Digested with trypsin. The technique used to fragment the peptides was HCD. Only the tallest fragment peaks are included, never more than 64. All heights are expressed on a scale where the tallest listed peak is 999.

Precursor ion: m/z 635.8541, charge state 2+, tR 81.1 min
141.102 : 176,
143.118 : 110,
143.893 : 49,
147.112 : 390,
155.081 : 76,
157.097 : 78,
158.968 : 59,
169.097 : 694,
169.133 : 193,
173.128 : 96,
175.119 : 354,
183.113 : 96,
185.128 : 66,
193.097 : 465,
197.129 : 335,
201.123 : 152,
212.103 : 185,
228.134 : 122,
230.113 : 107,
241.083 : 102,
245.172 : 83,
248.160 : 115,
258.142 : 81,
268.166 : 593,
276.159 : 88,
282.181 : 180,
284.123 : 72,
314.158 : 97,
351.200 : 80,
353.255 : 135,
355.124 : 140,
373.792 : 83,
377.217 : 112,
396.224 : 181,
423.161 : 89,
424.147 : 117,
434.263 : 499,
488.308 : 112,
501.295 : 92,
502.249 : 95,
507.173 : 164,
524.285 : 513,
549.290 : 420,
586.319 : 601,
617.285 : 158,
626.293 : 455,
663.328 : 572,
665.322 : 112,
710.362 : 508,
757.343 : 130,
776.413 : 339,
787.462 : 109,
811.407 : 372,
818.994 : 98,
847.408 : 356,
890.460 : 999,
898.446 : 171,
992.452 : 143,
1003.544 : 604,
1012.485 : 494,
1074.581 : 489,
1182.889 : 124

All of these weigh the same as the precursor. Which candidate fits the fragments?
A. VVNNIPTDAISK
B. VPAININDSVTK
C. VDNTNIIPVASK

B; VPAININDSVTK.

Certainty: 99%
What each peak is:
mz,ion
147.112,y1 +K
248.160,y2 +T
434.263,y4 +SV
549.290,y5 +D
663.328,y6 +N
776.413,y7 +I
890.460,y8 +N
1003.544,y9 +I
1074.581,y10 +A
586.319,y11^2+ +P
197.129,b2 +VP
268.166,b3 +A
169.133,a2
141.102,internal PA-CO
169.097,internal PA
173.128,internal VT-CO
183.113,internal VT-H2O
185.128,internal AI
201.123,internal VT
228.134,internal IN
282.181,internal PAI
396.224,internal PAIN
Another precursor seems to contribute: QENSTWFTTR (2+), giving y1 175.119, y3 377.217, y4 524.285, y5 710.362, y6 811.407, y7 898.446, y8 1012.485